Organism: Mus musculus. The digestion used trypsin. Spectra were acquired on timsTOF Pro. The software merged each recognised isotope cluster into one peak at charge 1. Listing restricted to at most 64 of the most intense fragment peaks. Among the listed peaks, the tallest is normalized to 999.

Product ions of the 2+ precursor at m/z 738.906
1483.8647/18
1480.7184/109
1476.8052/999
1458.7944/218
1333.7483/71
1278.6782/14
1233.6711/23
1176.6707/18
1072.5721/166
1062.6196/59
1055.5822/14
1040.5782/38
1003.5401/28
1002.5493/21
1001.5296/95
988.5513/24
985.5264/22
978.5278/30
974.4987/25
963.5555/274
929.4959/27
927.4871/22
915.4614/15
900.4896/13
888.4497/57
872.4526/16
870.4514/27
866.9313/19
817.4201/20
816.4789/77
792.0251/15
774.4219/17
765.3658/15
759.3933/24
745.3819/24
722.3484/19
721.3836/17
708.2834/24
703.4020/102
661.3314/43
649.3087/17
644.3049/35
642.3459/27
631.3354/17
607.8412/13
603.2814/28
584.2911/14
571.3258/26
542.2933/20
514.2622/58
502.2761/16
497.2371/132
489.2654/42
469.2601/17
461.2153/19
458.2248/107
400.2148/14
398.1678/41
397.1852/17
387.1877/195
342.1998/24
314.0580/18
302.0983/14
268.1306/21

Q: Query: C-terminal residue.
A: K (lysine).

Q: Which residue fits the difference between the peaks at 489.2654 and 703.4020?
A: The interval measures 214.1366 and matches lysine (K) with hydroxyisobutyrylation, residue mass 214.1317.

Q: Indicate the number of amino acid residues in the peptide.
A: 13 residues in total.

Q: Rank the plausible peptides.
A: SGVGNVFIK[hydroxyisobutyryl]NLDK
Confidence in the match: 0.90

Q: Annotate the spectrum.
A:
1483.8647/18 unknown
1480.7184/109 unknown
1476.8052/999 parent
1458.7944/218 unknown
1333.7483/71 unknown
1278.6782/14 unknown
1233.6711/23 y10
1176.6707/18 y9
1072.5721/166 unknown
1062.6196/59 y8
1055.5822/14 unknown
1040.5782/38 unknown
1003.5401/28 unknown
1002.5493/21 unknown
1001.5296/95 unknown
988.5513/24 b9
985.5264/22 unknown
978.5278/30 unknown
974.4987/25 unknown
963.5555/274 y7
929.4959/27 unknown
927.4871/22 unknown
915.4614/15 unknown
900.4896/13 unknown
888.4497/57 unknown
872.4526/16 unknown
870.4514/27 unknown
866.9313/19 unknown
817.4201/20 unknown
816.4789/77 y6
792.0251/15 unknown
774.4219/17 b8
765.3658/15 unknown
759.3933/24 unknown
745.3819/24 unknown
722.3484/19 unknown
721.3836/17 unknown
708.2834/24 unknown
703.4020/102 y5
661.3314/43 b7
649.3087/17 unknown
644.3049/35 b7-NH3
642.3459/27 unknown
631.3354/17 unknown
607.8412/13 unknown
603.2814/28 unknown
584.2911/14 unknown
571.3258/26 unknown
542.2933/20 unknown
514.2622/58 b6
502.2761/16 unknown
497.2371/132 b6-NH3
489.2654/42 y4
469.2601/17 unknown
461.2153/19 unknown
458.2248/107 unknown
400.2148/14 unknown
398.1678/41 b5-NH3
397.1852/17 b5-H2O
387.1877/195 unknown
342.1998/24 unknown
314.0580/18 unknown
302.0983/14 unknown
268.1306/21 unknown